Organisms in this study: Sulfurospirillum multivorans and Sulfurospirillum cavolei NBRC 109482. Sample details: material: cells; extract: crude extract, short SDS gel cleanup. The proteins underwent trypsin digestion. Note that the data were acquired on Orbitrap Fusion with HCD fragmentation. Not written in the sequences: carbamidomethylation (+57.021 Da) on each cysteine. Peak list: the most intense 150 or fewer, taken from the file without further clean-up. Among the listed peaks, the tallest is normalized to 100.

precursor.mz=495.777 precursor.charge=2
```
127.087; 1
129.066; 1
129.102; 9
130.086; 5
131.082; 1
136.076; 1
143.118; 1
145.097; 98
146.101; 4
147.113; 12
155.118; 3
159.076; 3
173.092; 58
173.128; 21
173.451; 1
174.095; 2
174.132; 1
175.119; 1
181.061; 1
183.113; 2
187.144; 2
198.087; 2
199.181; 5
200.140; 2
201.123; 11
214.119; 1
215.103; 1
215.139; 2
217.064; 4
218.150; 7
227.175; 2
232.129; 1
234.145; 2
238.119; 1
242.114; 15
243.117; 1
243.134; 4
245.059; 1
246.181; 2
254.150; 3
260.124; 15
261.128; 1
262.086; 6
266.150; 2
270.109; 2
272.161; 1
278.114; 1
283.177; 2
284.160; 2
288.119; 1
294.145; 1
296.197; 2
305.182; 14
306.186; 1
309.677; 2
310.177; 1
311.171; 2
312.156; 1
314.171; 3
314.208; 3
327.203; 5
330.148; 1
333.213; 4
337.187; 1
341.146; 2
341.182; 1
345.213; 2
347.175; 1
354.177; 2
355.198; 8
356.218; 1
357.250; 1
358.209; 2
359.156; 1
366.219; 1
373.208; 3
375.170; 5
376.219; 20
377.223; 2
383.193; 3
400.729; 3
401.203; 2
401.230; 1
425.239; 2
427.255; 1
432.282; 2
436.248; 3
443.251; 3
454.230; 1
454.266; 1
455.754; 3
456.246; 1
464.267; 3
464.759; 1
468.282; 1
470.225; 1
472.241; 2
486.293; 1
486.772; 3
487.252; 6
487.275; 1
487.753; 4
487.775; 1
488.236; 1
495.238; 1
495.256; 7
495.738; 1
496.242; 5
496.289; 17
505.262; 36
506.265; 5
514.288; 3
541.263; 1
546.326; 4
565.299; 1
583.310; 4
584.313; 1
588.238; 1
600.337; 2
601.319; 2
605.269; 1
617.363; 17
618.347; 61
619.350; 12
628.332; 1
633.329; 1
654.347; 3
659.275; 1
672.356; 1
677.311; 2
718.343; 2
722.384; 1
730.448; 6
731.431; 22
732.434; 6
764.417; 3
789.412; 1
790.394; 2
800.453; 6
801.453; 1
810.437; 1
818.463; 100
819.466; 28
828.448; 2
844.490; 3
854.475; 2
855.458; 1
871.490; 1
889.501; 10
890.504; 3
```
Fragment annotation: 147.113 y1, 218.150 y2, 305.182 y3, 376.219 y4, 505.262 y5, 618.347 y6, 309.677 y6^2, 731.431 y7, 366.219 y7^2, 818.463 y8, 889.501 y9, 173.092 b2, 260.124 b3, 373.208 b4, 486.293 b5, 129.102 y1-H2O, 130.086 y1-NH3, 200.140 y2-H2O, 201.123 y2-NH3, 358.209 y4-H2O, 487.252 y5-H2O, 488.236 y5-NH3, 600.337 y6-H2O, 601.319 y6-NH3, 800.453 y8-H2O, 400.729 y8-H2O^2, 871.490 y9-H2O, 436.248 y9-H2O^2, 242.114 b3-H2O, 355.198 b4-H2O, 468.282 b5-H2O, 145.097 a2, 232.129 a3, 345.213 a4, 486.772 precursor-H2O^2, 131.082 int. AS-CO, 159.076 int. AS, 199.181 int. LI-CO, 215.139 int. IE-CO, 227.175 int. LI, 243.134 int. IE, 254.150 int. ASL-H2O, 270.109 int. EAS-H2O, 272.161 int. ASL, 288.119 int. EAS, 296.197 int. SLI-H2O, 314.171 int. IEA, 314.208 int. SLI, 356.218 int. LIE, 359.156 int. EASA, 401.203 int. IEAS, 427.255 int. LIEA, 443.251 int. SLIE, 146.101 a2 M+1, 174.095 b2 M+1, 243.117 b3-H2O M+1, 261.128 b3 M+1, 306.186 y3 M+1, 310.177 y6^2 M+1, 377.223 y4 M+1, 401.230 y8-H2O^2 M+1, 487.275 precursor-H2O^2 M+1, 487.775 precursor-H2O^2 M+2, 506.265 y5 M+1, 619.350 y6 M+1, 732.434 y7 M+1, 801.453 y8-H2O M+1, 819.466 y8 M+1, 890.504 y9 M+1
Best match: TASLIEASAK (prob. 99%)
PTMs: none | Molecular formula: C42H75N11O16 | Intensity explained: 76% | Bonds covered: 9 of 9 | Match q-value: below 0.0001 | Taxon: Sulfurospirillum multivorans | Measured neutral mass: 989.539 Da | Residues whose order the peaks leave open: none
Probable co-eluting peptide: M[Oxidation]NIANVSVK, charge 2, m/z 496.27; its peaks: 246.181 y2, 262.086 b2, 333.213 y3, 375.170 b3, 432.282 y4, 546.326 y5, 617.363 y6, 730.448 y7, 844.490 y8